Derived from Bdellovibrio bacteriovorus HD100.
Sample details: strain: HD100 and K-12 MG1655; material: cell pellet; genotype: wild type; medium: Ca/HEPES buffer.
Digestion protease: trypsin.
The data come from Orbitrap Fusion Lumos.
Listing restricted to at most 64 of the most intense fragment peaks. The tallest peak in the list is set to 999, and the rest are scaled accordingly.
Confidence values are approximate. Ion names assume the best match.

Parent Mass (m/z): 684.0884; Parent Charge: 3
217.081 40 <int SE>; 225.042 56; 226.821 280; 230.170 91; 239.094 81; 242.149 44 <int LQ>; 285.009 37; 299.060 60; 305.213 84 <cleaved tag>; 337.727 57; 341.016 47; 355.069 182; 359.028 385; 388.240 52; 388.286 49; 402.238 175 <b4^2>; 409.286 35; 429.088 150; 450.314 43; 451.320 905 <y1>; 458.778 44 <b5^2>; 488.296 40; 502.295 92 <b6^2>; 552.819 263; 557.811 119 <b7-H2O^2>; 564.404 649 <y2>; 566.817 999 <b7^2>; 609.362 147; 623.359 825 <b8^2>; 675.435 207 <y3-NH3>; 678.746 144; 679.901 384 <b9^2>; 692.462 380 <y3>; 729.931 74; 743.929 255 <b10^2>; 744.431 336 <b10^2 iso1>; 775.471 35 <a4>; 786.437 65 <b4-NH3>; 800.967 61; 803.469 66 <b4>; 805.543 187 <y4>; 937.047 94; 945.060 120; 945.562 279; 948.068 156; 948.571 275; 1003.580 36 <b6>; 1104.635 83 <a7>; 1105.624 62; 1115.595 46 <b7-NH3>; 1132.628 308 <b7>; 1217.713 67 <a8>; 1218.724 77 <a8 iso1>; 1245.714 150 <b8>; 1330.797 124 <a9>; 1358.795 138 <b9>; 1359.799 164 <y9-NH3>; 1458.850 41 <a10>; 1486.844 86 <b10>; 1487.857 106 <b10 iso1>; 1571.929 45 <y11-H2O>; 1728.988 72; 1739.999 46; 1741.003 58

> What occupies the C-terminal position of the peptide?
Lysine, symbol K.

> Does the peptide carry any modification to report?
Yes. On the peptide: a TMTpro tag on the N-terminus and a TMTpro tag on K12.

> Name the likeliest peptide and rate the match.
(+304.21)-RVNEISELLQIK(+304.21)
P(correct): 0.99

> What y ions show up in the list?
y1, y2, y3 and y4.

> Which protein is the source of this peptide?
ABC-type maltose transport, ATP binding protein (malK, Q6MNM2), residues 113 to 124.